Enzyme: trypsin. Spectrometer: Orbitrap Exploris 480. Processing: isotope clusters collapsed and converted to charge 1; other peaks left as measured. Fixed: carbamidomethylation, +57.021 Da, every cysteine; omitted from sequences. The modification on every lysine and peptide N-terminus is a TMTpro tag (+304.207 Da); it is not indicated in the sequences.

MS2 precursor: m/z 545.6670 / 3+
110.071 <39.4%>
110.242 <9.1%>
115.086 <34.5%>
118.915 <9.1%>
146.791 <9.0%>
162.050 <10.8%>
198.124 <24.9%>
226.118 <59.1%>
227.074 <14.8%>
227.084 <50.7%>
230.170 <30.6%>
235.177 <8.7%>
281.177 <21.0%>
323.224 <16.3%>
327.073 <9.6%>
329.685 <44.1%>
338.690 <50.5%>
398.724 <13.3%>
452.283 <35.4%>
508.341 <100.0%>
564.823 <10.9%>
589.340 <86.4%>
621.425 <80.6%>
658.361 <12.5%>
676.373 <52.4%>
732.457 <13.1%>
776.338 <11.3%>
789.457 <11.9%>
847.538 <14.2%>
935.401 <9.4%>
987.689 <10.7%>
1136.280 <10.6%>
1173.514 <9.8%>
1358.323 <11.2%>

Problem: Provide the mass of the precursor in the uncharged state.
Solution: Take the m/z, subtract 1.00728, multiply what remains by 3, and you get 1633.979 Da.

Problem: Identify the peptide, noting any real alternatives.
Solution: FHSLPQLGK
Assignment confidence: 99%

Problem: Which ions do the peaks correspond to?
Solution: y2 = 508.341, b2 = 589.340, y3 = 621.425, internal PQ = 226.118, b3 = 676.373, b3++ = 338.690, b3-H2O++ = 329.685, imm(H) = 110.071, b1 = 452.283, internal PQ-CO = 198.124, y4-NH3 = 732.457, b3-H2O = 658.361, b4 = 789.457

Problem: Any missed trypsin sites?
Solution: The peptide contains none.

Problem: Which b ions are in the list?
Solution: b1, b2, b3 and b4.